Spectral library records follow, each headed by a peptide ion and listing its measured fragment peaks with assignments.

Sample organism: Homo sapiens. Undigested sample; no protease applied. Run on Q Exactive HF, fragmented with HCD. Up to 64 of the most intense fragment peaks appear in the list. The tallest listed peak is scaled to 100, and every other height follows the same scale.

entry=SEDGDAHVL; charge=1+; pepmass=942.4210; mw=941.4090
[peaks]
70.066/2
76.027/2
79.138/4
84.082/7
91.055/2
110.072/62 imm. H
129.103/10
138.056/8
138.067/2
155.093/2
156.077/2
168.066/3
180.077/2
181.109/6 AH-CO internal
192.077/3
204.088/5
209.104/34 AH internal
209.140/16 HV-CO internal
217.083/5 b2
231.171/3 y2
237.135/45 HV internal
255.146/4
288.084/3 DGD internal
302.101/3 EDG internal
308.173/21 AHV internal
309.120/2
324.131/3 DAH internal
332.109/2 b3
353.158/4
359.121/2 DGDA internal
368.231/57 y3
381.153/10 GDAH internal
423.200/2 DAHV internal
424.147/3
439.268/20 y4
452.228/4
458.153/3
468.137/4
468.185/6
480.221/14
486.148/8 b5-H2O
496.180/7
504.159/7 b5
539.176/2
547.202/2 a6
554.295/2 y5
557.185/10 b6-H2O
567.254/3
575.196/11 b6
595.249/8
596.196/5
611.316/10 y6
666.250/5
667.234/9
676.234/3
684.261/66 a7
694.245/17 b7-H2O
712.256/100 b7
726.345/5 y7
783.330/22 a8
793.312/5 b8-H2O
811.324/39 b8
829.335/2
924.411/4 precursor-H2O
How sure: very strong